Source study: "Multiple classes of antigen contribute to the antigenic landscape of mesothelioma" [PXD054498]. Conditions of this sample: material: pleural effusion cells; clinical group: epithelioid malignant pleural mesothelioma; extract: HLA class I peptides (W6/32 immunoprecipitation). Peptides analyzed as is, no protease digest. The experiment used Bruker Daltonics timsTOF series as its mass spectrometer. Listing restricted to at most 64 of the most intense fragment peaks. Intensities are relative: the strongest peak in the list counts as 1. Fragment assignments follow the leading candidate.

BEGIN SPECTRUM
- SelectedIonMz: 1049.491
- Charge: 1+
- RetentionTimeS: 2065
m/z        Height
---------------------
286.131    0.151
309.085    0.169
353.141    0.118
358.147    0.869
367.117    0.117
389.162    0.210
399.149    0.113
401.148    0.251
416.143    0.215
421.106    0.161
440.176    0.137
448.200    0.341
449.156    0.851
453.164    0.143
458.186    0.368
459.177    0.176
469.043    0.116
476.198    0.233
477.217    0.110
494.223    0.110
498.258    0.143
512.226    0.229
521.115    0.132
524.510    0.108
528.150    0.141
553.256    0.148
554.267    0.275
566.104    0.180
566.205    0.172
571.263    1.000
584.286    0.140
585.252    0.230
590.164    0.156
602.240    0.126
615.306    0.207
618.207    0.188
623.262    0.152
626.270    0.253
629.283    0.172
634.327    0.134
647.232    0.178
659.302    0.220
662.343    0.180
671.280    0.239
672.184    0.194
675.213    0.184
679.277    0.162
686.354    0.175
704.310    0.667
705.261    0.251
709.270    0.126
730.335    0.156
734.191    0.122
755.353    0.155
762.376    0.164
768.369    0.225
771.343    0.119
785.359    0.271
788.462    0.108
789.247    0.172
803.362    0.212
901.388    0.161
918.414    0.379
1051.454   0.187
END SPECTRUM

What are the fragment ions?
762.376 [y7+]; 389.162 [b4+]; 476.198 [b5+ +S]; 704.310 [b7+ +ID]; 803.362 [b8+ +V]; 918.414 [b9+ +D]; 458.186 [b5-H2O+]; 571.263 [b6-H2O+]; 785.359 [b8-H2O+]; 448.200 [a5+]

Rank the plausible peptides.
{"GETTSIDVDL": "99%"}

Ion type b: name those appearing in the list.
b4, b5, b7, b8 and b9.

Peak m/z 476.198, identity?
m/z 476.198 is labelled b5+, which refers to the first 5 residues (GETTS), charge 1+.